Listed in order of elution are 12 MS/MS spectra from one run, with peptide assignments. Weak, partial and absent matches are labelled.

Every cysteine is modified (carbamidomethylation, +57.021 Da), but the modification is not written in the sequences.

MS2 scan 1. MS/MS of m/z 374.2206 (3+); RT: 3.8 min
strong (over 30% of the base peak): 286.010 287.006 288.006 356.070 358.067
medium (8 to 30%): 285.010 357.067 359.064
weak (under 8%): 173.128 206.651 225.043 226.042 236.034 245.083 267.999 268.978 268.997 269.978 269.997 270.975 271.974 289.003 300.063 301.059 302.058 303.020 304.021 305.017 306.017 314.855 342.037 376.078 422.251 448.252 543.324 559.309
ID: RPPAHISSVR picked at isotope +1
Certainty: toss-up
Annotation: {"448.252": "y4", "422.251": "b4", "543.324": "y5-18", "559.309": "b5"}

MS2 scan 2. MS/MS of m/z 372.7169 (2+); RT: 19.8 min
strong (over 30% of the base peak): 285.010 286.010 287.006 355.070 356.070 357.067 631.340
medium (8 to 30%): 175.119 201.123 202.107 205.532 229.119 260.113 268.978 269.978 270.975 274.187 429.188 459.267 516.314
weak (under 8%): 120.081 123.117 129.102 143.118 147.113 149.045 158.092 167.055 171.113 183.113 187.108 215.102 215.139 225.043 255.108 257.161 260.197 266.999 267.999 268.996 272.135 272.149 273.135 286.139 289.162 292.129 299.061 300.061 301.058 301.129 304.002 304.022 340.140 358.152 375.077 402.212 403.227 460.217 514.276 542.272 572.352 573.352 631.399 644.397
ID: LDGQALK
Certainty: long shot
Annotation: {"631.340": "y6", "516.314": "y5", "201.123": "a2", "229.119": "b2", "129.102": "y1-18", "147.113": "y1", "260.197": "y2", "286.139": "b3"}

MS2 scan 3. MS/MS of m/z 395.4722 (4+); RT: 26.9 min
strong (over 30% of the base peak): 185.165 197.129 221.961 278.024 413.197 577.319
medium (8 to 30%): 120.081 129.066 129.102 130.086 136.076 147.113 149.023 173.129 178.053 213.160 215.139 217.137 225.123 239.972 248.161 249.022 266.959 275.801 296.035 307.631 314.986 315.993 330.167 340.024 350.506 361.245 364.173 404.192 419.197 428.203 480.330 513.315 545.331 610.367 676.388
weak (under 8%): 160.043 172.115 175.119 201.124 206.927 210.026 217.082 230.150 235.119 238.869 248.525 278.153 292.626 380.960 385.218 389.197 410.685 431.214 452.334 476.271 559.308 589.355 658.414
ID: unidentified

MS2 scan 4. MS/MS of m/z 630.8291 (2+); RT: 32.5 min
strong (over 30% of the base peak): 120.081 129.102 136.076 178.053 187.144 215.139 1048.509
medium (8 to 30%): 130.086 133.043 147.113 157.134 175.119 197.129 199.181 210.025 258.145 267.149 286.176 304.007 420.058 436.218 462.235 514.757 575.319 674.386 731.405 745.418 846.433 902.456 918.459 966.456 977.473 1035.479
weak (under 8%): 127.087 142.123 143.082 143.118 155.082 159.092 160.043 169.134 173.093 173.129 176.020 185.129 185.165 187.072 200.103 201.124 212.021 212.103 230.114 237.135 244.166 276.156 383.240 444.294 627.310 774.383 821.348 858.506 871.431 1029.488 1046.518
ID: LTQDEVLWEK
Certainty: near certain
Mods: none; Formula: C57H89N13O19; Organism: Homo sapiens; Order not shown by the fragments: L1-T2, D4-E5
Annotation: {"187.144": "a2", "215.139": "b2", "129.102": "y1-18", "147.113": "y1", "130.086": "y1-17", "462.235": "y3", "918.459": "y7", "575.319": "y4", "197.129": "b2-18", "674.386": "y5", "514.757": "y8-18^2+", "258.145": "y2-18", "1029.488": "y8-17", "159.092": "imm. W", "276.156": "y2", "1046.518": "y8"}

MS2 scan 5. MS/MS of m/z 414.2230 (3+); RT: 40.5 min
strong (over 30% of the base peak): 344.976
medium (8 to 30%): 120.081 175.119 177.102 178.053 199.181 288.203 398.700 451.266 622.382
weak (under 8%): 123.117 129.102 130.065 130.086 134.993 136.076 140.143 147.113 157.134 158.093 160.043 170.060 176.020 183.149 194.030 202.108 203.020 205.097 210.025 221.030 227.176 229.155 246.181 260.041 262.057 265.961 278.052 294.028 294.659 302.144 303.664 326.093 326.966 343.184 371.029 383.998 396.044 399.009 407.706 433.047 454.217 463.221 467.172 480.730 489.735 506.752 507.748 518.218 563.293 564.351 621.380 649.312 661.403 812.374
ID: ILAEEPIYIR plus an aluminium ion in place of three protons (+23.958 Da), site not determined
Certainty: very likely
Organism: Homo sapiens
Annotation: {"175.119": "y1", "451.266": "y3", "199.181": "a2", "398.700": "y6-18^2+", "288.203": "y2", "136.076": "imm. Y", "467.172": "internal LAEE[+23.9581]", "661.403": "y5", "463.221": "y7-18^2+", "407.706": "y6^2+", "564.351": "y4", "227.176": "b2", "158.093": "y1-17", "507.748": "y8^2+"}

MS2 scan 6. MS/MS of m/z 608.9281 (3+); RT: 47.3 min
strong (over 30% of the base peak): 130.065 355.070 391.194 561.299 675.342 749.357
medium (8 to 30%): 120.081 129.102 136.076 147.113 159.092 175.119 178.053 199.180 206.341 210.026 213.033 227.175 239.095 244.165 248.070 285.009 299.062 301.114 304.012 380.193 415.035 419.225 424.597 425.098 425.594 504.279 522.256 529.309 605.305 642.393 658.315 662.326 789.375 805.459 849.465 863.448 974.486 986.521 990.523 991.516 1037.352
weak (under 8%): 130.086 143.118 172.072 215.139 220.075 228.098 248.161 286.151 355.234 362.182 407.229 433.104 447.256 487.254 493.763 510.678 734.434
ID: ELHIFDNDLNGISER and an iron(III) ion in place of three protons (+52.911 Da), position not fixed by the fragments
Certainty: very likely
Organism: Homo sapiens
Annotation: {"675.342": "y6", "561.299": "y5", "391.194": "y3", "175.119": "y1", "120.081": "imm. F", "504.279": "y4", "658.315": "y6-17", "1037.352": "b8", "433.104": "b3", "487.254": "y4-17", "286.151": "y2-18"}

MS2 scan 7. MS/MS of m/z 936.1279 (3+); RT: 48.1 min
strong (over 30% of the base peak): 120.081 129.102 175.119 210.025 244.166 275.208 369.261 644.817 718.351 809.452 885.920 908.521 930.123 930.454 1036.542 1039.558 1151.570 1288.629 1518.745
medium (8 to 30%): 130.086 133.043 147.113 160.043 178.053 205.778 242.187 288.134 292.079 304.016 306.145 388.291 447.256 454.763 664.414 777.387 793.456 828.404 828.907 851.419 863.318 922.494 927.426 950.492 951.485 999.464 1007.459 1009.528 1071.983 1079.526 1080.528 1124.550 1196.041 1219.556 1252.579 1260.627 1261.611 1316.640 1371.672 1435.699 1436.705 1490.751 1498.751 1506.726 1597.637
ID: LVRPEVDVMCTAFHDNEET[+27.9949]FLKK
Certainty: very likely
Mods: formylation on T19; Formula: C123H192N32O39S2; Organism: Homo sapiens; Order not shown by the fragments: L1-R3, P4-D7, C10-T11, T19-F20
Annotation: {"129.102": "y1-18", "930.454": "prec-17^3+", "644.817": "y10^2+", "1151.570": "y9", "1288.629": "y10", "809.452": "b7", "120.081": "imm. F", "1036.542": "y8", "1518.745": "b13", "908.521": "b8", "930.123": "prec-18^3+", "885.920": "b15^2+", "1039.558": "b9", "275.208": "y2", "369.261": "b3", "718.351": "y11^2+", "1371.672": "b12", "147.113": "y1", "999.464": "y16^2+", "1219.556": "y20^2+", "1436.705": "y11 M+1", "828.907": "b14^2+ M+1", "1435.699": "y11", "664.414": "y5", "130.086": "y1-17", "454.763": "b8^2+", "793.456": "y6", "1071.983": "b18^2+", "1490.751": "a13", "242.187": "internal LK", "292.079": "internal MC", "1506.726": "y12", "133.043": "imm. C(cam)", "1007.459": "b17^2+", "388.291": "y3", "828.404": "b14^2+", "922.494": "y7"}

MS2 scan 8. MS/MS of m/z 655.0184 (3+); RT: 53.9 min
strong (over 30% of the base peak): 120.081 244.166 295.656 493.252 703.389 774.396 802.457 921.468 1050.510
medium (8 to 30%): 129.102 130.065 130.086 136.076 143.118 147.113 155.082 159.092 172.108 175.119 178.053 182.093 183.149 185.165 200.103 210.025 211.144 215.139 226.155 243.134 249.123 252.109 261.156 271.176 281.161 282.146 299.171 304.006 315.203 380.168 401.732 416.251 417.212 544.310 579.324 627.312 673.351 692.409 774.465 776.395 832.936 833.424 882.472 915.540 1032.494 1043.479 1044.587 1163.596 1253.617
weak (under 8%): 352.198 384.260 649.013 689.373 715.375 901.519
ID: FLQSQVVIEESILQSDK
Certainty: very likely
Mods: none; Formula: C87H143N21O30; Organism: Homo sapiens; Order not shown by the fragments: F1-L2, Q3-V6, E10-S11, L13-D16
Annotation: {"802.457": "b7", "703.389": "b6", "120.081": "imm. F", "295.656": "y5^2+", "129.102": "y1-18", "147.113": "y1", "915.540": "b8", "1044.587": "b9", "130.086": "y1-17", "261.156": "b2", "649.013": "prec-18^3+", "352.198": "y6^2+"}

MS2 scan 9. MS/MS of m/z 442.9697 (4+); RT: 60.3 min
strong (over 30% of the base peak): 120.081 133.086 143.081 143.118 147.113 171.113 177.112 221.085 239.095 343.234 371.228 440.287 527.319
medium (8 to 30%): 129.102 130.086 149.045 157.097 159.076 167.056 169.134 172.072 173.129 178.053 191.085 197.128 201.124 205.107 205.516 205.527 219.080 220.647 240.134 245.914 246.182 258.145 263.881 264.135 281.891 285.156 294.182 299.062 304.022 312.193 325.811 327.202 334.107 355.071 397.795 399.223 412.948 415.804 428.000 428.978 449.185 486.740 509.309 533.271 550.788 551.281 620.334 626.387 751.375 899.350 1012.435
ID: VASMDSIGNLMVSPPVK plus an aluminium ion in place of three protons (+23.958 Da), site not determined
Certainty: very likely
Organism: Homo sapiens
Annotation: {"440.287": "y4", "343.234": "y3", "143.118": "a2", "527.319": "y5", "171.113": "b2", "147.113": "y1", "129.102": "y1-18", "626.387": "y6", "258.145": "b3", "130.086": "y1-17", "220.647": "y4^2+", "246.182": "y2", "240.134": "b3-18", "1012.435": "b10", "294.182": "internal PPV", "285.156": "internal IGN", "509.309": "y5-18", "899.350": "b9"}

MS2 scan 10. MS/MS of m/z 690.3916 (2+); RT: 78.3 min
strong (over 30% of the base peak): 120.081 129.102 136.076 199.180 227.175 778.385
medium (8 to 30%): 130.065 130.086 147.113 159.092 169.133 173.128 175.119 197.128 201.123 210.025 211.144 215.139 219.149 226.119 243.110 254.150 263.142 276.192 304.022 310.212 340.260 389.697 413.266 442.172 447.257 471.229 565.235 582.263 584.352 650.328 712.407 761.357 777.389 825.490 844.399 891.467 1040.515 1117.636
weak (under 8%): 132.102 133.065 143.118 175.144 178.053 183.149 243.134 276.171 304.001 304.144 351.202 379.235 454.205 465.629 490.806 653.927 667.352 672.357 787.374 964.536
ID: LILPVGPAGGNQML
Certainty: likely
Annotation: {"227.175": "b2", "199.180": "a2", "340.260": "b3", "1040.515": "y11", "844.399": "y9", "310.212": "internal LPV", "263.142": "y2", "1117.636": "b12", "226.119": "internal GPA", "254.150": "internal PVG", "787.374": "y8", "132.102": "y1", "351.202": "internal PVGP"}

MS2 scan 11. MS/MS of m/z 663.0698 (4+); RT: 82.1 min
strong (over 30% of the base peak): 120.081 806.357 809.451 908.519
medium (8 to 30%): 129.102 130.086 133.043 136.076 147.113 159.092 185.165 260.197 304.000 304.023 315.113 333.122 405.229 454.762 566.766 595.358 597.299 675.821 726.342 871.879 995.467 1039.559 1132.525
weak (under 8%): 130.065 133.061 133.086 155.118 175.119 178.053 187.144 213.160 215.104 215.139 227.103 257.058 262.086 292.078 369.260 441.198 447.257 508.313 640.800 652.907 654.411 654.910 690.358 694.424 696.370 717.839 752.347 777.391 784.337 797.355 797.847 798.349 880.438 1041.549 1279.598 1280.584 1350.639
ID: no confident match

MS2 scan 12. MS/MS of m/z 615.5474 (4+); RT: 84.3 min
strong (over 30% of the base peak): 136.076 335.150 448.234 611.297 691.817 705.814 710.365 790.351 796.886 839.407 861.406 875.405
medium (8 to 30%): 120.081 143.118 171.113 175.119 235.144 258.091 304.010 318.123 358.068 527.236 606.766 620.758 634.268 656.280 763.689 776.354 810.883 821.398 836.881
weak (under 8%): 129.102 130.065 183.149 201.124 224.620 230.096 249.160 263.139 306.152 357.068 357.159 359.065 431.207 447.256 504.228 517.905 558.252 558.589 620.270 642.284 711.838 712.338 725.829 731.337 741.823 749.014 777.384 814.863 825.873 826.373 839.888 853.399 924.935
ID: VAPCVFIPCTQVPLEVYLCR and a calcium ion in place of two protons (+37.947 Da), position not fixed by the fragments
Certainty: toss-up
Annotation: {"611.297": "y4", "448.234": "y3", "136.076": "imm. Y", "710.365": "y5", "335.150": "y2", "143.118": "a2", "175.119": "y1", "171.113": "b2", "318.123": "y2-17", "836.881": "y13^2+", "120.081": "imm. F", "357.159": "internal PCV", "306.152": "y4^2+", "504.228": "internal PCVF", "431.207": "y3-17", "224.620": "y3^2+"}

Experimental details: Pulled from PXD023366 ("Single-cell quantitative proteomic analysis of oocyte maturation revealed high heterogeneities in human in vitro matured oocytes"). Biological source: Homo sapiens. Sample conditions: material: oocyte (single cell); time: germinal vesicle stage; treatment: none (immature). Proteolytic enzyme: trypsin. Mass spectrometer: Q Exactive HF. Fragmentation method: HCD.